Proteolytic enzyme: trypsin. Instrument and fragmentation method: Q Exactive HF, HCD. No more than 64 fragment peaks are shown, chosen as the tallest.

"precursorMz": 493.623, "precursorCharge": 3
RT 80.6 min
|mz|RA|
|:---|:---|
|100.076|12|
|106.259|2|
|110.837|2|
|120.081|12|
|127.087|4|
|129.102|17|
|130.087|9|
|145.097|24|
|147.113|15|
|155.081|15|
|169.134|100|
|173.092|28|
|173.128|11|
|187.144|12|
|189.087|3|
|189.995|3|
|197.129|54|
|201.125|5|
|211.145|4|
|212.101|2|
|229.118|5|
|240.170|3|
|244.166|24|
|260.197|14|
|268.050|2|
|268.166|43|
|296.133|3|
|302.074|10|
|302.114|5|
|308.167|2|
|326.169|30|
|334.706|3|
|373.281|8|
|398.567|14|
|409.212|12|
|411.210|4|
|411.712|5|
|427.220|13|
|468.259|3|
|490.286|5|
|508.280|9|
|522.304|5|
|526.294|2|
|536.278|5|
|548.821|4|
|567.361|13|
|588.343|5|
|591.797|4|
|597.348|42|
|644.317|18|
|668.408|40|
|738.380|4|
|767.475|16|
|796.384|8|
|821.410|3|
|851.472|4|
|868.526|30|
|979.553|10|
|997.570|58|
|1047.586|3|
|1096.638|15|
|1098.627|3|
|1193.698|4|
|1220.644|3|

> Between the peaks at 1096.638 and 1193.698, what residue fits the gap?
A residue mass of 97.053, that of proline (P), matches the observed gap of 97.060.

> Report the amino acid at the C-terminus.
K, lysine.

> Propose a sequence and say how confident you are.
1) ATIPVETVTGHLLK (confident, 99%)

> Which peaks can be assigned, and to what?
129.10 = y1-H2O, 130.09 = y1-NH3, 145.10 = a2, 147.11 = y1, 155.08 = b2-H2O, 169.13 = int(PV-CO), 173.09 = b2, 173.13 = int(TV-CO), 187.14 = y3 2+, 197.13 = int(PV), 201.13 = int(TV), 211.15 = int(IP), 229.12 = int(VE), 260.20 = y2, 268.17 = b3-H2O, 296.13 = int(TGH), 326.17 = int(PVE), 334.71 = y6 2+, 373.28 = y3, 398.57 = y11 3+, 427.22 = int(PVET), 490.29 = y9-H2O 2+, 548.82 = y10 2+, 567.36 = y5, 588.34 = y11-H2O 2+, 597.35 = y11 2+, 668.41 = y6, 767.48 = y7, 868.53 = y8, 979.55 = y9-H2O, 997.57 = y9, 1096.64 = y10, 1193.70 = y11